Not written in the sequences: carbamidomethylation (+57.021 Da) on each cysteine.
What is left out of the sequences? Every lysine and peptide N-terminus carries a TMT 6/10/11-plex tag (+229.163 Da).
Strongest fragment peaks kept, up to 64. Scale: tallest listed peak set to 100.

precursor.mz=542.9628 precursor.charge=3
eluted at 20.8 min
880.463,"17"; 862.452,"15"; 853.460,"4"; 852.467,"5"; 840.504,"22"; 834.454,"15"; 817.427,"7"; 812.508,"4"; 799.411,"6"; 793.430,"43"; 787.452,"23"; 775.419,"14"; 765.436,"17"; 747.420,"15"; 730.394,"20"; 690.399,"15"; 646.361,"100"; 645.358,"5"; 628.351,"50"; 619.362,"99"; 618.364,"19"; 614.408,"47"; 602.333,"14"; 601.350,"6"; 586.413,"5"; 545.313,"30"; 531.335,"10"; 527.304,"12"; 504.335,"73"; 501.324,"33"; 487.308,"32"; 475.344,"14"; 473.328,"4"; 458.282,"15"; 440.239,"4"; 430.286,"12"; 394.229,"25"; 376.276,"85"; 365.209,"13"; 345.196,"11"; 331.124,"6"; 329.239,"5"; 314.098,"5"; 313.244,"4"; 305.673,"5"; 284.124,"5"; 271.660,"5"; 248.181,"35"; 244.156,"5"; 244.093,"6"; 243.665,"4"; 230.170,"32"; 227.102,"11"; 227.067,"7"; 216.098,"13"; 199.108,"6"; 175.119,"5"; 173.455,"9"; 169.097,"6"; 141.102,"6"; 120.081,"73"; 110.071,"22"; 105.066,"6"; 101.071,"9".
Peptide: DISTFSQDQK
Match confidence: 0.99
Modifications: only the fixed ones
Elemental formula: C65[13C]8H117N15[15N]2O24
Calculated monoisotopic mass: 1625.8666 Da
Precursor error: -0.0 ppm
Cleavages seen: 9 of 9
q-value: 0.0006
Protein: Fibrous sheath-interacting protein 2 (FSIP2, Q5CZC0)
Protein's organism: Homo sapiens
Precursor neutral mass: 1625.867 Da
Stretches of unproven order: none
Peak labels:
Q immonium	101.071
F immonium	120.081
internal-SQ	216.098
cleaved tag	230.170
internal-QD	244.093
y2-NH3^2	244.156
internal-SQD	331.124
b1	345.196
y4-H2O^2	365.209
y1	376.276
a2	430.286
b2	458.282
y2-NH3	487.308
y2	504.335
b3-H2O	527.304
b3	545.313
y3-H2O	601.350
y3-NH3	602.333
a4	618.364
y3	619.362
b4-H2O	628.351
b4	646.361
y4-NH3	730.394
y4	747.420
a5	765.436
b5-H2O	775.419
b5	793.430
y5-NH3	817.427
y5	834.454
a6	852.467
b6-H2O	862.452
b6	880.463

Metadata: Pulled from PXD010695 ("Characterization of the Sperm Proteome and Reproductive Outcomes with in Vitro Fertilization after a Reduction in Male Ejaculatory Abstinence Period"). This one is from Homo sapiens. Sperm proteins digested with trypsin; label-free LC-MS/MS proteomics and analysis of lysine modifications (trimethyl, butyryl, propionyl, malonyl). Recorded for this sample: material: sperm from semen; clinical group: normal. Protease: trypsin. MS instrument: Orbitrap Fusion | fragmentation: HCD.